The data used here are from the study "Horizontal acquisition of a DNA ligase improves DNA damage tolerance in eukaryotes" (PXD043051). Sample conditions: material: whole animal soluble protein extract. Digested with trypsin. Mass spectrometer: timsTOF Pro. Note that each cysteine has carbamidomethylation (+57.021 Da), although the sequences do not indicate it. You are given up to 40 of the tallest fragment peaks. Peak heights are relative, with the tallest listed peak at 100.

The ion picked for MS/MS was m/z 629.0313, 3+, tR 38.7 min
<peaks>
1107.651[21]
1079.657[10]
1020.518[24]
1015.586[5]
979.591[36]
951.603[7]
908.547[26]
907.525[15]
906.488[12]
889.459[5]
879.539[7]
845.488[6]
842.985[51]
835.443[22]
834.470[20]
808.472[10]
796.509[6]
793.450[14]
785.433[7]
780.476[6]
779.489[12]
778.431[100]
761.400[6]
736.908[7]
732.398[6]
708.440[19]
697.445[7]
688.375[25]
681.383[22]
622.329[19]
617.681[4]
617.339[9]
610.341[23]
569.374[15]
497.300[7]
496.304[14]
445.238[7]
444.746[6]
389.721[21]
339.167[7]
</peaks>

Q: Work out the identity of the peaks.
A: y7^2 = 389.721, y8-NH3^2 = 445.238, y4 = 496.304, b5 = 569.374, y5 = 610.341, y6 = 681.383, y13^2 = 736.908, y7-NH3 = 761.400, y7 = 778.431, y14^2 = 793.450, y15-NH3^2 = 834.470, y15^2 = 842.985, y8-NH3 = 889.459, y8 = 906.488, b8 = 908.547, a9 = 951.603, b9 = 979.591, a10 = 1079.657, b10 = 1107.651

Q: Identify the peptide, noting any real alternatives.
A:
* SIVIRPLEAQPANHLAR (confidence 99%)